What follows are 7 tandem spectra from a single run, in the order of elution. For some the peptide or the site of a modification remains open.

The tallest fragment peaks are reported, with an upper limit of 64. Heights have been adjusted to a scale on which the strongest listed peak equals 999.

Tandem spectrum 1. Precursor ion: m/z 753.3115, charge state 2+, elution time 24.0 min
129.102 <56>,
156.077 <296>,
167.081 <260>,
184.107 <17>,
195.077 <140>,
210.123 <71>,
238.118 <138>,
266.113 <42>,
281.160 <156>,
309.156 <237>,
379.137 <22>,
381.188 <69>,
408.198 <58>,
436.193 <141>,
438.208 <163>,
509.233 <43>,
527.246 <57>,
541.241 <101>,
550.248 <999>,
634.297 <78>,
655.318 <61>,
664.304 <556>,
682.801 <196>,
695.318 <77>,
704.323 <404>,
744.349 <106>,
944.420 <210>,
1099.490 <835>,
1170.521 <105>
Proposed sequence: AS(+79.97)PAPGSGHPEGPGAH (0.90)
Calculated monoisotopic mass: 1504.6096 Da; Cleavages seen: 7 of 15
Marked peaks:
  156.08 y1
  238.12 b3-H3PO4
  309.16 b4-H3PO4
  381.19 y4
  436.19 PGSGH internal
  438.21 y5
  509.23 PEGPGA internal
  541.24 y12-H2O^2
  550.25 y12^2
  634.30 y14^2
  664.30 y7
  704.32 parent-H3PO4^2
  1099.49 y12
  1170.52 y13

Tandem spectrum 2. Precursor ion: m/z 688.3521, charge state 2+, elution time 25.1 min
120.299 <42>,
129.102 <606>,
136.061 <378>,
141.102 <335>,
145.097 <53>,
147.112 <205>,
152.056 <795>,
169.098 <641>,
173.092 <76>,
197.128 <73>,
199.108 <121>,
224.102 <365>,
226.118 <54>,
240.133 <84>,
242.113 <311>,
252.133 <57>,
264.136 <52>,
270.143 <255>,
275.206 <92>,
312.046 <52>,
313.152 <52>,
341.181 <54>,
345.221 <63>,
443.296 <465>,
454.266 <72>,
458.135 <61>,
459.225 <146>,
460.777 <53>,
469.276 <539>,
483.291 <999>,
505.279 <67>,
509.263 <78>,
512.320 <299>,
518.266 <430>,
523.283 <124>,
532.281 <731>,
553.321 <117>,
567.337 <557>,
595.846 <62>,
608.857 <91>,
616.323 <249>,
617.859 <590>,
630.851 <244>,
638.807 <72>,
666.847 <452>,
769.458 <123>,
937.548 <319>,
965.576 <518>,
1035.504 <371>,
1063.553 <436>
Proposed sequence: TAPAPAATGS(+79.97)PVKK (0.55) / TAPAPAAT(+79.97)GSPVKK (0.30)
Positional isomers that this scan does not fully resolve.
Marked peaks for the first candidate:
  129.10 y1-H2O
  145.10 a2
  147.11 y1
  173.09 b2
  240.13 APA internal
  252.13 b3-H2O
  270.14 b3
  275.21 y2
  341.18 b4
  469.28 y10-H3PO4^2
  509.26 b6
  518.27 y10^2
  553.32 y12-H3PO4^2
  769.46 y8-H3PO4
  937.55 y10-H3PO4
  1035.50 y10

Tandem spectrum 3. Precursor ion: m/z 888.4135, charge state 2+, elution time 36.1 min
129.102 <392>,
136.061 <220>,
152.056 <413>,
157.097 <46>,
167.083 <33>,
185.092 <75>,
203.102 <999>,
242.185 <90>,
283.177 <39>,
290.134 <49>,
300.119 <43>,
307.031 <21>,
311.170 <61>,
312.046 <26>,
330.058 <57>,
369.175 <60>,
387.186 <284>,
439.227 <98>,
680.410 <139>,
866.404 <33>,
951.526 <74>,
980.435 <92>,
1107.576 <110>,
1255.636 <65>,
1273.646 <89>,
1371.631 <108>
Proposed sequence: LKPGGVGAPSSSS(+79.97)PSPSPS (0.65) / LKPGGVGAPSSS(+79.97)SPSPSPS (0.20)
Positional isomers that this scan does not fully resolve.
Marked peaks for the first candidate:
  129.10 GV-CO internal
  157.10 GV internal
  185.09 y2-H2O
  203.10 y2
  242.19 b2
  283.18 KPG internal
  290.13 y3
  311.17 PGGV internal
  369.18 y4-H2O
  387.19 y4
  439.23 PGGVGA internal
  680.41 b8
  951.53 b11
  1107.58 b13-H3PO4
  1371.63 b15-H2O

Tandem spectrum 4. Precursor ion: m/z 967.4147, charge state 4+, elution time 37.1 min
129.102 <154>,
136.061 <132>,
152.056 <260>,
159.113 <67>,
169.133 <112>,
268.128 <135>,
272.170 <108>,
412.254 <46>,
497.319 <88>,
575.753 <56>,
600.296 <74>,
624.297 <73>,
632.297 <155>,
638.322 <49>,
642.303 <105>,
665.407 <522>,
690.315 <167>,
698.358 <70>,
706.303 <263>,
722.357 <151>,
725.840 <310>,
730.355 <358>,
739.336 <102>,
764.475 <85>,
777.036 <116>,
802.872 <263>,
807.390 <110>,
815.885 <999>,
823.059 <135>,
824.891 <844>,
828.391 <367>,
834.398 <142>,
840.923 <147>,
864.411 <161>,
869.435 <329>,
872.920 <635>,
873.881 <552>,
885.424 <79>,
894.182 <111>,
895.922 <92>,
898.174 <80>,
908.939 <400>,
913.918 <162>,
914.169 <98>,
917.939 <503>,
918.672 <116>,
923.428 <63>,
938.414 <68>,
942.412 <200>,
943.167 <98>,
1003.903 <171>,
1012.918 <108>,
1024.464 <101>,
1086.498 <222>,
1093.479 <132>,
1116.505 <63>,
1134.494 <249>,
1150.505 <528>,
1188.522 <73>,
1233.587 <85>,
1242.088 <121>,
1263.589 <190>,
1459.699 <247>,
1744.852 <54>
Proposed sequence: KTS(+79.97)IKSHMS(+79.97)GS(+79.97)PGPGGSNTAPSTPVIGGSDKPGM(+15.99)EEK (0.20) / KTS(+79.97)IKS(+79.97)HMSGS(+79.97)PGPGGSNTAPSTPVIGGSDKPGM(+15.99)EEK (0.15) / KT(+79.97)SIKSHMS(+79.97)GS(+79.97)PGPGGSNTAPSTPVIGGSDKPGM(+15.99)EEK (0.15) / KTSIKS(+79.97)HMS(+79.97)GS(+79.97)PGPGGSNTAPSTPVIGGSDKPGM(+15.99)EEK (0.10)
Positional isomers that this scan does not fully resolve.
Marked peaks for the first candidate:
  129.10 y1-H2O
  412.25 b4-H3PO4
  575.75 y11^2
  600.30 y12-CH4SO^2
  632.30 y12^2
  638.32 b5
  642.30 y6-CH4SO
  698.36 y14-CH4SO^2
  706.30 y6
  730.36 y14^2
  777.04 y24^3
  815.89 y16-NH3^2
  828.39 y26^3
  834.40 y7
  840.92 y17-CH4SO^2
  864.41 y17-NH3^2
  872.92 y17^2
  885.42 y8-CH4SO
  1012.92 b20-H3PO4^2
  1086.50 y11-CH4SO
  1093.48 y10
  1116.51 y23^2
  1150.51 y11
  1233.59 y26-NH3^2
  1242.09 y26^2
  1263.59 y12
  1459.70 y14
  1744.85 y17

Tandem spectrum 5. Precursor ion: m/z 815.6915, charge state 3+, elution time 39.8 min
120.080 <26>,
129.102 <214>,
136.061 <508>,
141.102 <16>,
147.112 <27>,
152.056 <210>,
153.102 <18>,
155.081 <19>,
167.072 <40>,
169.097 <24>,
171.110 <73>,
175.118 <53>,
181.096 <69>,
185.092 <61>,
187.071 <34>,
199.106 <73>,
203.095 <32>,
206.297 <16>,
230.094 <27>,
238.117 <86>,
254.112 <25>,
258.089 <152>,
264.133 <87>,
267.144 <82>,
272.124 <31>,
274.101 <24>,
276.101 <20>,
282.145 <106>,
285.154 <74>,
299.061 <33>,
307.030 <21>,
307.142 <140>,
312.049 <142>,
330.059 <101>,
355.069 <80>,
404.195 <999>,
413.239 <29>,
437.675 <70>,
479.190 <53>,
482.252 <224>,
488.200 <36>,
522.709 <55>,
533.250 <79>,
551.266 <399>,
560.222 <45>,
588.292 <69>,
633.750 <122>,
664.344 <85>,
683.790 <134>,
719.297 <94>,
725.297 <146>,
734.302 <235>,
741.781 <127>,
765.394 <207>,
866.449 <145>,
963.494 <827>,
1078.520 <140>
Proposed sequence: KSS(+79.97)PSHSTTSGETDPTTIFPC(+57.02)K (0.50) / KS(+79.97)SPSHSTTSGETDPTTIFPC(+57.02)K (0.10) / KSSPS(+79.97)HSTTSGETDPTTIFPC(+57.02)K (0.10) / KSSPSHSTTS(+79.97)GETDPTTIFPC(+57.02)K (0.10)
Positional isomers that this scan does not fully resolve.
Marked peaks for the first candidate:
  120.08 immonium F
  129.10 y1-H2O
  147.11 y1
  185.09 PS internal
  187.07 GE internal
  199.11 b2-NH3
  230.09 PC(+57.02)-CO internal
  258.09 PC(+57.02) internal
  274.10 SGE internal
  285.15 b3-H3PO4
  307.14 y2
  404.20 y3
  413.24 PTTI internal
  437.68 b8-H2O^2
  482.25 y8^2
  488.20 b9-H2O^2
  533.25 y4-H2O
  551.27 y4
  560.22 b11-H2O^2
  633.75 b12^2
  664.34 y5
  741.78 b14^2
  765.39 y6
  866.45 y7
  963.49 y8
  1078.52 y9

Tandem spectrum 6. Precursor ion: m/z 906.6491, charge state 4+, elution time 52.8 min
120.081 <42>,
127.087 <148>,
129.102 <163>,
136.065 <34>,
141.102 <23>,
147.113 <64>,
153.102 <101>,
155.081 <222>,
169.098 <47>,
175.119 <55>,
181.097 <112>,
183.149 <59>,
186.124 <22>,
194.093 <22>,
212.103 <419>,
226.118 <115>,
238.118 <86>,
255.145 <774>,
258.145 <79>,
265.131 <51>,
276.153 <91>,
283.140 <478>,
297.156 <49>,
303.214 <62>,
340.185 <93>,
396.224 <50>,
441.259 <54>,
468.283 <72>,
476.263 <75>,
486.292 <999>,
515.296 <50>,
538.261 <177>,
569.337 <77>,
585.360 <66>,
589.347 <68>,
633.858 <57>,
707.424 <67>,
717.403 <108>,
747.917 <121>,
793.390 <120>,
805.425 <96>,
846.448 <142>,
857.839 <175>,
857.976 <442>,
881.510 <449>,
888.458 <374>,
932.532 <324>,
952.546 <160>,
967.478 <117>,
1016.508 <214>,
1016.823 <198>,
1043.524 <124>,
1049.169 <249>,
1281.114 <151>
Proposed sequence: GPGAPGLAHLQES(+79.97)QAGS(+79.97)DT(+79.97)DVEEGKAPQAVPLEK (0.70)
Marked peaks:
  127.09 a2
  129.10 y1-H2O
  141.10 AP-CO internal
  147.11 y1
  155.08 b2
  169.10 AP internal
  186.12 GK internal
  194.09 b3-H2O
  212.10 b3
  226.12 PQ internal
  255.15 a4
  258.15 y2-H2O
  265.13 b4-H2O
  276.15 y2
  283.14 b4
  297.16 APQ internal
  340.19 PLE internal
  396.22 PQAV internal
  441.26 y8^2
  468.28 y4-H2O
  476.26 PGLAH internal
  486.29 y4
  569.34 y11^2
  585.36 y5
  589.35 PGLAHL internal
  633.86 y12^2
  747.92 y14^2
  805.43 y15^2
  881.51 y8
  952.55 y9

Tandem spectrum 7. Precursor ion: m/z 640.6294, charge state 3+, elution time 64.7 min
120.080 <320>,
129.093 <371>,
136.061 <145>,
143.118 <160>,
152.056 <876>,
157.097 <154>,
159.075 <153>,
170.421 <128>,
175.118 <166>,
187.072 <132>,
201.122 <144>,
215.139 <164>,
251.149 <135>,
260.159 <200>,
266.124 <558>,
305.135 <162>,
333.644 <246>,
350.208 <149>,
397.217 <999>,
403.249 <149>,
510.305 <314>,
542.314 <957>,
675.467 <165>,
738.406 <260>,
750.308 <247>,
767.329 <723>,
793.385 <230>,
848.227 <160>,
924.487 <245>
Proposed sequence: VQDTS(+79.97)NTGLGEDIIHQL (0.45) / VQDTSNT(+79.97)GLGEDIIHQL (0.20) / VQDT(+79.97)SNTGLGEDIIHQL (0.20)
Positional isomers that this scan does not fully resolve.
Marked peaks for the first candidate:
  260.16 y2
  397.22 y3
  510.31 y4
  738.41 y6
  924.49 y8

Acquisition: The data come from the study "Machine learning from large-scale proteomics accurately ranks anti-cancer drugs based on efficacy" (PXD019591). The biological material was derived from Homo sapiens. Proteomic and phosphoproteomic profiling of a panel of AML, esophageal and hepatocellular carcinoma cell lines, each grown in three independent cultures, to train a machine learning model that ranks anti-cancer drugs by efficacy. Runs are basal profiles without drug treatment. Conditions of this sample: material: cancer cell line. Proteins were subjected to digestion with trypsin. MS/MS acquired on Q Exactive Plus.